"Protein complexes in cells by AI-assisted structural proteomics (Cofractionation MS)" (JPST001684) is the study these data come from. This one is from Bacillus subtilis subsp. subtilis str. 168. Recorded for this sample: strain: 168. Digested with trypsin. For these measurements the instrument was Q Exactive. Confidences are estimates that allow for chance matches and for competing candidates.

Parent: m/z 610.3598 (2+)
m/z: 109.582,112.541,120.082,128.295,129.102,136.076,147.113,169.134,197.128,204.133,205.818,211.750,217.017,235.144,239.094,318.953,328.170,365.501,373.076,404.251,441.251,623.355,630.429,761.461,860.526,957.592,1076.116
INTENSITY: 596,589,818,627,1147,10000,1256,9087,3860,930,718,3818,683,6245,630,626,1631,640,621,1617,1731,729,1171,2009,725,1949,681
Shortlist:
  YVPVMLLSIGK, probability 0.50
  YVPVMLISIGK, probability 0.50
I/L variants: identical fragment masses.
Explained peaks under the best match: y1 at 147.113; y2 at 204.133; y4 at 404.251; y6 at 630.429; y7 at 761.461; y8 at 860.526; y9 at 957.592; y1-18 at 129.102; b4-18 at 441.251; a2 at 235.144; internal VP-28 at 169.134; internal VP at 197.128; internal PVM at 328.170; Imm-Y at 136.076